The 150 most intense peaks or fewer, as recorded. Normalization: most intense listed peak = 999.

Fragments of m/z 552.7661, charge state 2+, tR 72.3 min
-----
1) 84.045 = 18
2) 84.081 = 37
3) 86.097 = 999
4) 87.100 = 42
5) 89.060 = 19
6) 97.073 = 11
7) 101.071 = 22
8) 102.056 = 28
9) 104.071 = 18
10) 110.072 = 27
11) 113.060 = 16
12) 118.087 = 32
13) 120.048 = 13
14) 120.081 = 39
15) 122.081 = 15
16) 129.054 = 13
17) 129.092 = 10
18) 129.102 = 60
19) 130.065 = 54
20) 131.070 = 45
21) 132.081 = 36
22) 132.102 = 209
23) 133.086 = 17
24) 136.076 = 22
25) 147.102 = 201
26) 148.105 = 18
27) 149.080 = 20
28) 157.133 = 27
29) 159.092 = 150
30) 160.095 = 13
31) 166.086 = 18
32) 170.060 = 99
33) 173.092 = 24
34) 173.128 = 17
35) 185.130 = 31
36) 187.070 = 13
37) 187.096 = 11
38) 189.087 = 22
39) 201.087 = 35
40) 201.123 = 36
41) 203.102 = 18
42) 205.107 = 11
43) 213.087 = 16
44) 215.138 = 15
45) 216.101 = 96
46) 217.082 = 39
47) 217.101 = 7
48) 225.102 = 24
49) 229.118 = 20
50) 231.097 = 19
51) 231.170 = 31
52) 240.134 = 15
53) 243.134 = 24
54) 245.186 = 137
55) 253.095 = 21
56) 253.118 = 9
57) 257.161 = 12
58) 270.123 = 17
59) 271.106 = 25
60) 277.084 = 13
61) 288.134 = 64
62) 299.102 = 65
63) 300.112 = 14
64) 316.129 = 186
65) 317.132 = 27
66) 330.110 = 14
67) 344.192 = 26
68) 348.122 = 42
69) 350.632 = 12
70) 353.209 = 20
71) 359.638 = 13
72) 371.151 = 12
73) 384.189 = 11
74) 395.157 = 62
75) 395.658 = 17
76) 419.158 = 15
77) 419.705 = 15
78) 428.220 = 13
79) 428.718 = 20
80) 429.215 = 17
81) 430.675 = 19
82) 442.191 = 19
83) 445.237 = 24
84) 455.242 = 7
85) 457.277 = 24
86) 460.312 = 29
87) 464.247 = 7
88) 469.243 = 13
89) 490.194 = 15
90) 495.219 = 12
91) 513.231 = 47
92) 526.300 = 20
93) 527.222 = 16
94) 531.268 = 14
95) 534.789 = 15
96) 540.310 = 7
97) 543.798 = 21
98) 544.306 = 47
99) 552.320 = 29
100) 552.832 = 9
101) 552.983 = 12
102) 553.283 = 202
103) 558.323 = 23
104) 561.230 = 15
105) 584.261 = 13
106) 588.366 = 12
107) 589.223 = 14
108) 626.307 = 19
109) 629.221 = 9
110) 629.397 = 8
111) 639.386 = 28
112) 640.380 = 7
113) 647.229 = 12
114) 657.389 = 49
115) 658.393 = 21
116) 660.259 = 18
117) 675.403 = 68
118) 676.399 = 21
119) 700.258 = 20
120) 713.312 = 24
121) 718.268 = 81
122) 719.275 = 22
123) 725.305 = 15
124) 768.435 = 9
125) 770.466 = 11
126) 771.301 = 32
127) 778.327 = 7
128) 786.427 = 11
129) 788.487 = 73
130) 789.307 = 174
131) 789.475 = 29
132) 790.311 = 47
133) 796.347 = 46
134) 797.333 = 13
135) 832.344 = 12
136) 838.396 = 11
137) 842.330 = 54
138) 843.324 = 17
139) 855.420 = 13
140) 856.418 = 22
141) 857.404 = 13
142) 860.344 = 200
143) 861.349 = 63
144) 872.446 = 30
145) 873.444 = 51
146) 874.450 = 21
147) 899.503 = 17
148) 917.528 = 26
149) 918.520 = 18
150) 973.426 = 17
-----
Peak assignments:
ion	m/z
imm L/I	86.097
y1	132.102
b9	860.344
b8	789.307
y2	245.186
b7	718.268
b9 isotope	861.349
b9-18	842.330
int PDSAAA	513.231
b8 isotope	790.311
b9-64	796.347
imm L/I isotope	87.100
b3	348.122
b2	201.087
b8-18	771.301
int AL	185.130
imm E	102.056
int AL-28	157.133
a2	173.092
b7 isotope	719.275
b7-18	700.258
int PDSAA	442.191
imm E-18	84.045
b10	973.426
int PD	213.087
b8-64	725.305
b3-18	330.110
int EM(+15.99)	277.084
b6	647.229
a9	832.344
b6-18	629.221
Likeliest peptide: AEM(+15.99)PDSAAALL
Confidence: 0.99
Alternatives: none close
Mass error: +0.7 ppm | Explained intensity: 42% | Measured neutral mass: 1103.518 Da | Residues the ladder does not order: A1-E2, P4-S6
Likely also present: WEISQKTVL (2+, m/z 552.31): y2 231.170, b2 316.129, b3 429.215, y4 460.312, y6 675.403, y7 788.487, b7 873.444, y8 917.528

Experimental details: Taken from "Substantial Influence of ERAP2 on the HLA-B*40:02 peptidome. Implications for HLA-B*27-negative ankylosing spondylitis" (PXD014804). Species: Homo sapiens. HLA class I peptides immunopurified from 1x10^9 cells with W6/32 antibody, eluted with 1% TFA, 5 kDa filtered; Reprosil C18-Aqua capillary column, 180 min 7-40% acetonitrile gradient, Q Exactive Plus data-dependent MS/MS. Experimental condition: strain: HMy2.C1R transfected with HLA-B*40:02; material: B lymphoblastoid cells; extract: HLA class I-bound peptides (W6/32 immunoaffinity, acid elution). Undigested sample; no protease applied. Fragmentation: HCD.